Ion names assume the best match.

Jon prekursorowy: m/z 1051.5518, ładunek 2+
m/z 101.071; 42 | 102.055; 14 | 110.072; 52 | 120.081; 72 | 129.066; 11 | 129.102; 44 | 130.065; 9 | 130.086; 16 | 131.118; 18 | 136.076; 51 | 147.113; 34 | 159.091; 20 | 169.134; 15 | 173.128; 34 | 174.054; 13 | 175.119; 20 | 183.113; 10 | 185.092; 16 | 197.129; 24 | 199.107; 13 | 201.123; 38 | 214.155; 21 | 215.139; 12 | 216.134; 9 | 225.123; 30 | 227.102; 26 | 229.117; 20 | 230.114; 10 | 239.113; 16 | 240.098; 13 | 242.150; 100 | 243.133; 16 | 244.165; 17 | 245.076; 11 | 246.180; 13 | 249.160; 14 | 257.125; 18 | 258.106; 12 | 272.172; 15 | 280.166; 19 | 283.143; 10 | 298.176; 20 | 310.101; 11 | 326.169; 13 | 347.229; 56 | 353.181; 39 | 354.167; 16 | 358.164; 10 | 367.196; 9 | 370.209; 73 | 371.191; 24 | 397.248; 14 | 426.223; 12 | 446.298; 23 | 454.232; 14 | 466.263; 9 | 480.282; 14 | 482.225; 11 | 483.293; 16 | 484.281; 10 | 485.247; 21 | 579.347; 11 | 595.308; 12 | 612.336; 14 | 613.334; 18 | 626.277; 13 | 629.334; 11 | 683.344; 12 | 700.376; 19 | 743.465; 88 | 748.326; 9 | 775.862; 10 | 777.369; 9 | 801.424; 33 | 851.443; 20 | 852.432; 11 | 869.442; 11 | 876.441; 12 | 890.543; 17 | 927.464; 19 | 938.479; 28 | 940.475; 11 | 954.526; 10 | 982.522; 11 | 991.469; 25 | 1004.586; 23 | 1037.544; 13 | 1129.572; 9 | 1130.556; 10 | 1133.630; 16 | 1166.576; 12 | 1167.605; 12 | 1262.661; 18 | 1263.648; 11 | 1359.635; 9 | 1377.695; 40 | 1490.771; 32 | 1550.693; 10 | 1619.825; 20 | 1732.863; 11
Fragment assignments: 147.11 (y(1)), 246.18 (y(2)), 347.23 (y(3)), 446.30 (y(4)), 743.47 (y(7)), 890.54 (y(8)), 1004.59 (y(9)), 1133.63 (y(10)), 1262.66 (y(11)), 1377.70 (y(12)), 1490.77 (y(13)), 1619.83 (y(14)), 242.15 (b(2)), 370.21 (b(3)), 483.29 (b(4)), 612.34 (b(5)), 1359.64 (b(11)), 129.10 (y(1)-H2O), 130.09 (y(1)-NH3), 225.12 (b(2)-NH3), 353.18 (b(3)-NH3), 466.26 (b(4)-NH3), 595.31 (b(5)-NH3), 214.16 (a(2)), 280.17 (internal PSL-H2O), 298.18 (internal PSL), 358.16 (internal ELD), 371.19 (internal QLE), 397.25 (internal PSLV), 101.07 (immonium Q), 102.06 (immonium E), 120.08 (immonium F)
Sequence: LQQLELDEENFPSLVTVK, high, 99%
Chemical formula: C94H152N22O32; Theoretical neutral mass: 2101.0943 Da; Intensity explained: 47%; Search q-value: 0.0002; Protein: Bystin (bys, P51406); Position in protein: 59-76; Neutral mass: 2101.089 Da; Residues whose order the peaks leave open: L1-Q2, P12-L14

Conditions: Sample species: Drosophila melanogaster. The digesting enzyme was trypsin. MS/MS on Q Exactive, fragmentation by HCD.